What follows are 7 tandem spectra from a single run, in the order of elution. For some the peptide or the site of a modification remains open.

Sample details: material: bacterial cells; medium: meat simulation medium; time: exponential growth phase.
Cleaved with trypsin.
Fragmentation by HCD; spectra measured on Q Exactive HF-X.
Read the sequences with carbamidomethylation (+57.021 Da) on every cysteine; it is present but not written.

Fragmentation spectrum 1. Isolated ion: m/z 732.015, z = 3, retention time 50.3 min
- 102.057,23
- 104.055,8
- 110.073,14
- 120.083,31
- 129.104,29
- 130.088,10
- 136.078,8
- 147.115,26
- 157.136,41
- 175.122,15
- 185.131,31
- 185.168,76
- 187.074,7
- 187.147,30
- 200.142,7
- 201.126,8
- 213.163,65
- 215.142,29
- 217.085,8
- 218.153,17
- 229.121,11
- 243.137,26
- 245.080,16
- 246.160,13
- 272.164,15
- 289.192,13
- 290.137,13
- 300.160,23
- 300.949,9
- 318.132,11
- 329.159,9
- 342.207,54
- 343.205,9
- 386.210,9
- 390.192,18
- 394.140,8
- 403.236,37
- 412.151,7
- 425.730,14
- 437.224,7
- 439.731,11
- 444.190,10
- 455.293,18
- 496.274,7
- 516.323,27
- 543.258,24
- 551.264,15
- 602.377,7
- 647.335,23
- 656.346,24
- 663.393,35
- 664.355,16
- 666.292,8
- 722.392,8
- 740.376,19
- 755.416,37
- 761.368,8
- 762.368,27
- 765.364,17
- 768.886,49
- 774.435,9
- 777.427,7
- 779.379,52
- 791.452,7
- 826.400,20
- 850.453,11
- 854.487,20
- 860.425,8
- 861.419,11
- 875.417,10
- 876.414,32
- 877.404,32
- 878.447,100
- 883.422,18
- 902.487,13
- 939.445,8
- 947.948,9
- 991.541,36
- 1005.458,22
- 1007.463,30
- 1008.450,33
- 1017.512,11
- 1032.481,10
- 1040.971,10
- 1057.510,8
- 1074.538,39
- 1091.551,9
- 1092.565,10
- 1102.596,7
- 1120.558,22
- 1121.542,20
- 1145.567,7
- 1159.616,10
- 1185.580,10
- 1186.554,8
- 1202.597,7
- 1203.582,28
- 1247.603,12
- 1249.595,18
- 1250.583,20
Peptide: LADENDGPEDFHVVIVDN[Ammonia-loss]GR - 70%
Fragment assignments:
y(14)++ 768.89
a(2)+ 157.14
y(7)+ 755.42
y(9)+ 991.54
Imm-F 120.08
b(2)+ 185.13
y(6)+ 656.35
y(5)+ 543.26
b(3)+ 300.16
Imm-E 102.06
y(18)++ 1005.46
y(8)+ 854.49
b(15)++ 826.40
y(13)++ 740.38
y(16)++ 883.42
a(3)+ 272.16
y(1)+ 175.12
Imm-H 110.07
y(4)+ 444.19
y(19)++ 1040.97
y(3)+ 329.16
y(17)++ 947.95
y(9)++ 496.27

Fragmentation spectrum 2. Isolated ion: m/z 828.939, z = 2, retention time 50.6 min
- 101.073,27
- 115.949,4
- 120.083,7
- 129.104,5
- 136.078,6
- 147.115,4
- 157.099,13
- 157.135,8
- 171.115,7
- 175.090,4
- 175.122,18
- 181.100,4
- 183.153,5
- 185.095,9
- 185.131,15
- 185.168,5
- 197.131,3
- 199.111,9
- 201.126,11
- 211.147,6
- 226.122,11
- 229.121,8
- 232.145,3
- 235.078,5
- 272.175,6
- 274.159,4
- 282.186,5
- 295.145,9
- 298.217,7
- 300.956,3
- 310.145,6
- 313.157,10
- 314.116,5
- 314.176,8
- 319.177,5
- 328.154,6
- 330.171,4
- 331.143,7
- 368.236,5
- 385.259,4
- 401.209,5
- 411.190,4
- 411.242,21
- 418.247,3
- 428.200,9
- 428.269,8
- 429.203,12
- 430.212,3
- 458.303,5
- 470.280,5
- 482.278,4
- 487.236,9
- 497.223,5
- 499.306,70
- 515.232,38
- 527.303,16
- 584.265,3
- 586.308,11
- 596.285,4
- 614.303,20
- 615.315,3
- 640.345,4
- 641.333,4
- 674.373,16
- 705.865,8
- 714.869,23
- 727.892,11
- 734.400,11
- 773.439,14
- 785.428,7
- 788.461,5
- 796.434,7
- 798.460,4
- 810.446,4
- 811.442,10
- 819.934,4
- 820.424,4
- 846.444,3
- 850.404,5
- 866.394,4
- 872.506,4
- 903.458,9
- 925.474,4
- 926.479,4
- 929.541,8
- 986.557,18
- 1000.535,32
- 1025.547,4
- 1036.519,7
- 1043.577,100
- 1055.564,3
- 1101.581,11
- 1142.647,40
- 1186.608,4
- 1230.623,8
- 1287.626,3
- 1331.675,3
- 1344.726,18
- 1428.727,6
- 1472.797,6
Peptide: SPQW[Oxidation]VGGGVVFGPTPR - 90%
Modified residues: oxidation on W4 | Calculated monoisotopic mass: 1655.8420 Da | Bonds covered: 14 of 15 | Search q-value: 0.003
Fragment assignments:
y(11)+ 1043.58
y(12)+ 1142.65
b(4)+ 515.23
Imm-Q 101.07
b(5)+ 614.30
y(1)+ 175.12
y(10)+ 986.56
y(13)+ 1344.73
y(5)+ 527.30
y(6)+ 674.37
y(7)+ 773.44
a(2)+ 157.10
y(14)-H2O++ 727.89
a(5)+ 586.31
b(3)+ 313.16
b(2)+ 185.10
int PQW[Oxidation] 428.20
a(4)+ 487.24
b(3)-H2O+ 295.15
y(9)+ 929.54
y(15)++ 785.43
Imm-F 120.08
y(2)+ 272.18
y(14)+ 1472.80
b(4)-H2O+ 497.22
y(4)+ 470.28
prec-H2O++ 819.93
y(8)+ 872.51
prec-NH3++ 820.42
int QW[Oxidation]V 430.21

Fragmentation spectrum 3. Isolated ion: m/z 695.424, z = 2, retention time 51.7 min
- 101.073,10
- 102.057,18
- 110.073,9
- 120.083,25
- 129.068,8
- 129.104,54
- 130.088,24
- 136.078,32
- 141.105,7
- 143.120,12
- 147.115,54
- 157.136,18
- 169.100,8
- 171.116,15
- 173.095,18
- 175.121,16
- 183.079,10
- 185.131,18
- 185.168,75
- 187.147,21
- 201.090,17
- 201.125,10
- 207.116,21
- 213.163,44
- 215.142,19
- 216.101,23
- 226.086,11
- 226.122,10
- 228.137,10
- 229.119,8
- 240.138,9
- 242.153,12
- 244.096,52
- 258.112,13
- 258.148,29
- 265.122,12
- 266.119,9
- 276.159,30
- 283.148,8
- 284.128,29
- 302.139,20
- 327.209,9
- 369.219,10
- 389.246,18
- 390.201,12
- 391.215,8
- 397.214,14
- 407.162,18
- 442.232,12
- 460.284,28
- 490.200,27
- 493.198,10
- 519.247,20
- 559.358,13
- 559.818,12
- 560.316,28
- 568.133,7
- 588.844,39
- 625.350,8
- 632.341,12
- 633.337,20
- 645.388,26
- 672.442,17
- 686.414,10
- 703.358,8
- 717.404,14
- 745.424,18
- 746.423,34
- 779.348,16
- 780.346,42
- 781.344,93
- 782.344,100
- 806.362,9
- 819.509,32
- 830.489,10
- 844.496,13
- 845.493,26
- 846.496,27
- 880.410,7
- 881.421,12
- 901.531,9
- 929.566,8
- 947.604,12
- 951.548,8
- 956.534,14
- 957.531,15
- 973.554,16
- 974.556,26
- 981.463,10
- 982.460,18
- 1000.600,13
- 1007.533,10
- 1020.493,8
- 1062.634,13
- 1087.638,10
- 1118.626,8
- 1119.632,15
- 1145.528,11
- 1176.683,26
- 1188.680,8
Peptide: VLNDKFLVALEK at M+1 - 99%
Modified residues: none | Calculated monoisotopic mass: 1387.8075 Da | Bonds covered: 11 of 11 | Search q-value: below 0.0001
Fragment assignments:
a(2)+ 185.17
y(1)-H2O+ 129.10
y(1)+ 147.12
b(2)+ 213.16
y(10)++ 588.84
y(7)+ 819.51
y(2)+ 276.16
y(2)-H2O+ 258.15
y(4)+ 460.28
y(11)++ 645.39
y(10)+ 1176.68
Imm-F 120.08
y(1)-NH3+ 130.09
Imm-E 102.06
y(3)+ 389.25
y(6)+ 672.44
b(6)+ 717.40
y(9)+ 1062.63
b(9)+ 1000.60
y(5)+ 559.36
y(8)+ 947.60
b(4)+ 442.23
prec-NH3++ 686.41
b(7)+ 830.49
b(3)+ 327.21
b(8)+ 929.57

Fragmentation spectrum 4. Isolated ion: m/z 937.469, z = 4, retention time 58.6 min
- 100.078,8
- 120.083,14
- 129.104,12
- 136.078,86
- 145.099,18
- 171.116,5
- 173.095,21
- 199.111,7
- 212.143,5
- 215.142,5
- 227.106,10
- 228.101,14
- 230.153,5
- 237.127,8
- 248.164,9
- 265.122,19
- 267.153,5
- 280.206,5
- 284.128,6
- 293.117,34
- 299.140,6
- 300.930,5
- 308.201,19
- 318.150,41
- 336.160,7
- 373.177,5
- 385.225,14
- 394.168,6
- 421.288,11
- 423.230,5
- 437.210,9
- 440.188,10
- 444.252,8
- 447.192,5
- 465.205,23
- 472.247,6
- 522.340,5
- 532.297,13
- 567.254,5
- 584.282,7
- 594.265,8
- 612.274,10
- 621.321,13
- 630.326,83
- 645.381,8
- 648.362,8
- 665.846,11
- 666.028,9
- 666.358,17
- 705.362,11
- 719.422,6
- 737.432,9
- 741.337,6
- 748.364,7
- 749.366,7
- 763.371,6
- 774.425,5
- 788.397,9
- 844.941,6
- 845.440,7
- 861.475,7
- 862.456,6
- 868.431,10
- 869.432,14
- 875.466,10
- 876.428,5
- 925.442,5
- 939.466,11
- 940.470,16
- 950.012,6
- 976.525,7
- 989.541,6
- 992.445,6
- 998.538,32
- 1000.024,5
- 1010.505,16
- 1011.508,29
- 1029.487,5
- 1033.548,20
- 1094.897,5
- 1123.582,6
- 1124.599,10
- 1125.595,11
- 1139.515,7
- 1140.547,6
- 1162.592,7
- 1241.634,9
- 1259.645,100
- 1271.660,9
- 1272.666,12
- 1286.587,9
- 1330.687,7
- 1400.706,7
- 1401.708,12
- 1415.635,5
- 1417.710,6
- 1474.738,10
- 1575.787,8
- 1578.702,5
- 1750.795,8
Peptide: ATYEFFNDN[Deamidated]GFTKVDPPILTGSAPEGTTELFHTK at M+1 - 75% / ATYEFFN[Deamidated]DNGFTKVDPPILTGSAPEGTTELFHTK at M+1 - 10%
Fragment assignments for the first candidate:
y(11)+ 1259.65
Imm-Y 136.08
y(11)++ 630.33
b(3)-H2O+ 318.15
int YE 293.12
y(19)++ 998.54
b(4)+ 465.21
b(2)+ 173.10
y(9)+ 1033.55
int PPI 308.20
int TY 265.12
a(2)+ 145.10
y(19)+++ isotope 666.36
y(3)+ 385.23
Imm-F 120.08
y(11)-H2O++ 621.32
y(4)+ 532.30
y(1)-H2O+ 129.10
int PPIL 421.29
y(12)++ 665.85
int YEF 440.19
int PE 227.11
y(14)+ 1474.74
b(5)+ 612.27
y(19)+++ 666.03
y(15)++ 788.40
y(2)+ 248.16
y(11)-H2O+ 1241.63
a(4)+ 437.21
y(5)+ 645.38
b(5)-H2O+ 594.27
int TY-CO 237.13
int TKVD 444.25
b(15)+ 1750.80
y(15)+ 1575.79
y(12)+ 1330.69
b(3)+ 336.16
y(10)+ 1162.59
y(8)+ 976.53
y(16)++ isotope 845.44
int PE-CO 199.11
a(5)+ 584.28
y(13)+ 1417.71
int PEG 284.13
y(16)++ 844.94
int TYE 394.17
y(19)-H2O++ 989.54
y(18)++ 950.01
b(6)-H2O+ 741.34
y(6)+ 774.43
int LT 215.14
int PPILT 522.34
b(18)++ 1029.49
b(4)-H2O+ 447.19
int DPPI 423.23
y(2)-H2O+ 230.15

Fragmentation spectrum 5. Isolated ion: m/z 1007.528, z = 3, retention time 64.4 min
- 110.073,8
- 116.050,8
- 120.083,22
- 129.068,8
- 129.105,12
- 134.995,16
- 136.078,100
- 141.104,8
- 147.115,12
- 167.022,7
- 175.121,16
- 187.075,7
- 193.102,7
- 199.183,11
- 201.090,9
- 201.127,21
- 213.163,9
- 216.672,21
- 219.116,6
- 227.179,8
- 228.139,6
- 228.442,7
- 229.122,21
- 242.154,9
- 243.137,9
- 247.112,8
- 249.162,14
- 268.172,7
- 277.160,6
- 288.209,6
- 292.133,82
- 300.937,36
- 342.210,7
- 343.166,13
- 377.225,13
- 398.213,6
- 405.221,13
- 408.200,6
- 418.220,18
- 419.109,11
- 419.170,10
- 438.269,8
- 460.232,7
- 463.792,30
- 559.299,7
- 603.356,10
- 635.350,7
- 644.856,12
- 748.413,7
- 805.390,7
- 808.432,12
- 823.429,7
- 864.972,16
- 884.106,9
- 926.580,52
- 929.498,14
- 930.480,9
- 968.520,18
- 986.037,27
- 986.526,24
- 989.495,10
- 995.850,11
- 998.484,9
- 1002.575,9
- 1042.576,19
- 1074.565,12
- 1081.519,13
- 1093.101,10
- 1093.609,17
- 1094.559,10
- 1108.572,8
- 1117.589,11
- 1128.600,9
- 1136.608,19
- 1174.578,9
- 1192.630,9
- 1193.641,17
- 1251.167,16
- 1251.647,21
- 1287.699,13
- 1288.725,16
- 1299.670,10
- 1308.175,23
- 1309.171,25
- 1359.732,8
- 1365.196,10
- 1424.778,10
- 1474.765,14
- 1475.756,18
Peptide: GAYLNDNSTLLELADAAGLDSEKAEAVLR at M+1 - 98%
Modified residues: none | Calculated monoisotopic mass: 3018.5146 Da | Bonds covered: 18 of 28 | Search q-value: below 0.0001
Fragment assignments:
Imm-Y 136.08
b(3)+ 292.13
y(19)++ 986.04
y(25)++ 1308.18
y(20)++ 1042.58
y(22)++ 1136.61
b(14)+ 1475.76
y(23)++ 1193.64
y(21)++ isotope 1093.61
y(24)++ 1251.17
y(1)+ 175.12
y(17)++ 864.97
y(18)++ 929.50
y(12)+ 1287.70
a(4)+ 377.23
b(4)+ 405.22
int LND 343.17
y(16)++ 808.43
y(10)+ 1117.59
y(25)-NH3++ 1299.67
y(21)++ 1093.10
int AGL 242.15
y(9)+ 1002.58
b(2)+ 129.07
y(12)-H2O++ 635.35
y(10)++ 559.30
y(2)+ 288.21

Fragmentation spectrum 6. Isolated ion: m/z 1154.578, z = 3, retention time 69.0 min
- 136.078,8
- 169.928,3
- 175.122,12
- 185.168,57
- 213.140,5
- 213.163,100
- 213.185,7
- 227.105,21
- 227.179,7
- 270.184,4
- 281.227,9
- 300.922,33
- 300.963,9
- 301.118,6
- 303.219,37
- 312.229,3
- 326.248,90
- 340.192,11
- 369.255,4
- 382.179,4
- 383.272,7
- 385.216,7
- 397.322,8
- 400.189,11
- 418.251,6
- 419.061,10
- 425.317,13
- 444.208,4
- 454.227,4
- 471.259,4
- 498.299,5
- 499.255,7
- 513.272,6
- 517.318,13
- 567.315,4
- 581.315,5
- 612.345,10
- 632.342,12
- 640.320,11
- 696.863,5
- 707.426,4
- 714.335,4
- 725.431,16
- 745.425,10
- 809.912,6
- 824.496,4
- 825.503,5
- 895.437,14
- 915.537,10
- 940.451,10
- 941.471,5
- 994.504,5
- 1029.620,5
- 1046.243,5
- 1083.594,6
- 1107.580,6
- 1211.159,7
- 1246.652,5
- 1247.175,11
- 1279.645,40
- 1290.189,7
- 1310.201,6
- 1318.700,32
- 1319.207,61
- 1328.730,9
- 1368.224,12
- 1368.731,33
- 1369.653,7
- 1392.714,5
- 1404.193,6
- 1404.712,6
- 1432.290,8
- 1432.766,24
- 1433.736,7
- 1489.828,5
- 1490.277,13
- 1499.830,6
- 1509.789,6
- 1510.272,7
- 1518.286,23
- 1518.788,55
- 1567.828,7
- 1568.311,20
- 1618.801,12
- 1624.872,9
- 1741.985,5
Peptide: ALFEDYGVVIETLNDYPELPEIEETGTTFR at M+1 - 85% / ALFEDYGVVIETLN[Deamidated]DYPELPEIEETGTTFR - 5%
Modified residues: none | Calculated monoisotopic mass: 3459.6610 Da | Bonds covered: 9 of 29 | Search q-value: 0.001
Fragment assignments for the first candidate:
y(11)+ 1279.65
b(13)-H2O+ 1432.77
b(8)+ 895.44
y(14)+ 1618.80
y(1)+ 175.12
y(11)++ 640.32
y(8)+ 940.45
Imm-Y 136.08
y(14)++ 809.91
b(10)+ 1107.58
b(9)+ 994.50
y(12)+ 1392.71
y(5)+ 581.32
y(12)++ 696.86

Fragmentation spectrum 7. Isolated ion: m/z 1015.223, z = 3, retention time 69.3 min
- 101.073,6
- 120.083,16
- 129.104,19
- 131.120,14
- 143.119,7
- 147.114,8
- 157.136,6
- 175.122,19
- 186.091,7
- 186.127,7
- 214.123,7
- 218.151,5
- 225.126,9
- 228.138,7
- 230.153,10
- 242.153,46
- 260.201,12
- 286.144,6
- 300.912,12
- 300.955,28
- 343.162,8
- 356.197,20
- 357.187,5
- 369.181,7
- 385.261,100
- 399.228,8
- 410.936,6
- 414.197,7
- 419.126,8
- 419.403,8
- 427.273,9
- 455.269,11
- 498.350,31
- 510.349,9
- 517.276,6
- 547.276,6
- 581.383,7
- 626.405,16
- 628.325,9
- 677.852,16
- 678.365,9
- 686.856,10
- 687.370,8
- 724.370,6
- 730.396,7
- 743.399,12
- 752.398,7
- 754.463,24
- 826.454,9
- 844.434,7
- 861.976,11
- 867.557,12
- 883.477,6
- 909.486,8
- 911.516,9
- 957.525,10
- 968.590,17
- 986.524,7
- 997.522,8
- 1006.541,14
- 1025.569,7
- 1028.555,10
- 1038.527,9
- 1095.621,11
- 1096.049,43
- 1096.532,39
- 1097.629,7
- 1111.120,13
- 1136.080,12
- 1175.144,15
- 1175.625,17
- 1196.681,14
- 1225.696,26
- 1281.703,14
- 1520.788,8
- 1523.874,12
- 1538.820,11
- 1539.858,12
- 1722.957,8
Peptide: TDTTKPVTIAENTFANLEQTLQQLPIR at M+1 - 95%
Modified residues: none | Calculated monoisotopic mass: 3041.6033 Da | Bonds covered: 15 of 26 | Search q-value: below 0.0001
Fragment assignments:
y(3)+ 385.26
y(4)+ 498.35
y(10)+ 1225.70
y(6)+ 754.46
y(1)+ 175.12
y(8)+ 968.59
y(5)+ 626.41
Imm-F 120.08
b(13)-H2O++ 677.85
b(21)-H2O++ 1136.08
b(7)+ 743.40
y(13)+ 1523.87
y(7)+ 867.56
b(9)+ 957.53
b(13)++ 686.86
b(10)+ 1028.56
b(17)++ 909.49
b(8)+ 844.43
b(5)+ 547.28
Imm-Q 101.07